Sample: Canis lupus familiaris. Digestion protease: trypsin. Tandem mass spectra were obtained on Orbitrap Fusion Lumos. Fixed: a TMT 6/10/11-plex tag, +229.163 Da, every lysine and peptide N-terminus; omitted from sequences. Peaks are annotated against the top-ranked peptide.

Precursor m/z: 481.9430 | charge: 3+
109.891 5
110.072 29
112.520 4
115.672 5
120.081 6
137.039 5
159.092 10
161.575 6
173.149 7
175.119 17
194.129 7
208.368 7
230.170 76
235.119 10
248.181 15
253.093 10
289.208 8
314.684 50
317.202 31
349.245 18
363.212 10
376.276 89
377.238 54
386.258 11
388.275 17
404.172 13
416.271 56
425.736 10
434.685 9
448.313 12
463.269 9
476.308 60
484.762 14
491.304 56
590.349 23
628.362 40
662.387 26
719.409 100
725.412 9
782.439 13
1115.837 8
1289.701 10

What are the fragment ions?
[(376.28, "y1 +K"), (491.30, "y2 +D"), (628.36, "y3 +H"), (314.68, "y3++"), (725.41, "y4 +P"), (363.21, "y4++"), (782.44, "y5 +G"), (484.76, "y6++ +W"), (377.24, "b1 +F"), (476.31, "b2 +V"), (662.39, "b3 +W"), (719.41, "b4 +G"), (349.25, "a1"), (448.31, "a2"), (235.12, "internal PH"), (253.09, "internal HD"), (110.07, "Imm-H"), (120.08, "Imm-F"), (159.09, "Imm-W"), (230.17, "cleaved tag")]

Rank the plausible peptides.
#1 FVWGPHDK, probability 99%